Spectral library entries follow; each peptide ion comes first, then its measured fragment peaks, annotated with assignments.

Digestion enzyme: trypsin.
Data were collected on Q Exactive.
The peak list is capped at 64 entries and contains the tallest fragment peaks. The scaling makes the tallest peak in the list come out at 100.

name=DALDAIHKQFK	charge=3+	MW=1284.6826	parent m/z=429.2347
800.4772:6% [y6]
693.3695:6%
687.3933:30% [y5]
669.3824:6%
643.3361:7%
565.3123:5%
550.3328:25% [y4]
546.2868:5%
545.3309:5%
541.2904:6% [int(HKQF)]
511.2872:8%
493.7746:12% [y8++]
493.2785:6%
437.2144:7% [int(DAIH)]
436.2610:10% [y7++]
422.2401:12% [y3]
417.2456:7%
414.2332:7%
405.2137:14% [y3-NH3]
404.2297:13% [y3-H2O]
400.7430:6% [y6++]
398.2024:9%
394.2203:8% [int(HKQ)]
376.2086:9%
359.0280:53%
344.2002:20% [y5++]
335.1942:6%
321.6950:13%
301.1537:6%
300.1552:21% [b3]
294.1806:11% [y2]
283.1400:5%
266.1609:20%
254.1490:6%
251.1502:6%
248.1495:6%
240.1333:6%
229.1550:28%
229.1186:28%
217.7043:5%
215.1027:6%
213.0874:5%
208.9530:12%
201.1232:12%
195.1122:5%
187.1076:13%
187.0713:27% [b2]
186.1232:9%
185.1644:10%
185.1283:6%
183.1129:6%
175.1192:5%
173.1284:8%
169.0969:11%
167.0554:11%
159.0764:100% [a2]
157.1334:22%
149.0446:5%
147.1126:19% [y1]
141.0657:22%
132.1018:5%
130.0864:15% [y1-NH3]
129.1023:57% [y1-H2O]
120.0809:13% [imm F]
Certainty: confident, 99%

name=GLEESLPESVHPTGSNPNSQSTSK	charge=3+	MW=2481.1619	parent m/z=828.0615
1441.6624:9% [y14]
1304.6074:71% [y13]
1287.5902:13% [y13-NH3]
1286.6030:9% [y13-H2O]
1207.5553:11% [y12]
1106.5121:10% [y11]
1027.4963:7% [y20++]
1006.4601:12%
962.4542:6% [y9]
927.4346:40% [y18++]
918.4308:7% [y18-H2O++]
848.4106:35% [y8]
831.3804:7% [y8-NH3]
814.3839:7% [y16++]
751.3633:7% [y7]
721.3318:11% [y14++]
712.3309:11% [y14-H2O++]
652.8093:7% [y13++]
637.3146:14% [y6]
550.2634:52% [int(PESVH)]
532.2551:10%
522.2667:34%
498.2136:7%
481.2011:7%
465.2353:8%
422.2249:19% [y4]
413.2020:17% [int(PESV)]
395.1924:24%
385.2077:8%
369.1768:11%
346.1220:13% [int(EES)]
335.1912:12% [y3]
328.1133:22% [int(EES-H2O)]
324.1644:9% [int(SVH)]
314.1344:19% [int(PES)]
310.1036:12%
308.1973:9%
300.1560:16% [b3]
296.1245:14% [int(PES-H2O)]
259.0924:35% [int(EE)]
258.1453:8%
243.1340:12% [int(LE)]
241.0818:25% [int(EE-H2O)]
240.1345:11%
235.1191:23% [int(HP)]
234.1450:11% [y2]
231.0972:10% [int(EE-CO)]
229.1177:7%
227.1026:21% [int(PE)]
223.1074:18%
216.8685:10%
215.1390:7% [int(LE-CO)]
212.1029:8% [int(NP)]
201.1230:8% [int(SL)]
199.1074:10% [int(PT)]
199.0723:7%
190.0983:6%
173.1287:7% [int(SL-CO)]
171.1128:61% [b2]
162.1025:9%
147.1128:8% [y1]
143.1179:100% [a2]
136.0759:7%
129.1024:30% [y1-H2O]
Certainty: confident, 99%

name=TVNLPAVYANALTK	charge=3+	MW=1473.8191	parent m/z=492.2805
880.4996:5%
879.4809:7% [y8]
780.4258:32% [y7]
617.3642:36% [y6]
596.3391:18% [b6]
546.3234:21% [y5]
525.3054:6% [b5]
483.2918:33%
482.7802:29%
474.2827:56%
459.7778:8%
440.2542:5% [y8++]
431.7558:20%
431.2545:5%
428.2485:22% [b4]
420.1870:8% [int(YANA)]
417.2554:5%
400.2544:6% [a4]
361.2435:7% [y3]
359.2176:5%
355.1991:9%
351.2020:5%
349.1498:8% [int(YAN)]
346.7035:8%
337.6992:5%
332.2016:8%
325.6988:100%
325.1851:5% [int(NLP)]
316.6944:30%
315.1659:58% [b3]
312.6904:23%
304.1888:8%
303.6858:7%
299.1715:5% [int(NAL)]
283.1726:26%
274.1675:7%
270.1645:20%
268.1653:15% [int(PAV)]
265.1518:5% [y5-NH3++]
261.6568:5%
261.1595:20%
257.1569:23%
257.1239:8% [int(ANA)]
248.1596:29% [y2]
235.1066:8%
230.1499:5% [y2-H2O]
228.1332:6%
207.1130:9%
201.1233:22% [b2]
200.1395:24%
195.1130:15%
192.6177:8%
187.0592:5%
186.0872:20%
183.1133:7% [b2-H2O]
173.1284:48% [a2]
169.0969:21%
147.1125:6% [y1]
141.1014:5%
136.0757:100% [imm Y]
129.1025:5% [y1-H2O]
127.0390:17%
112.0760:7%
109.0286:23%
Certainty: confident, 99%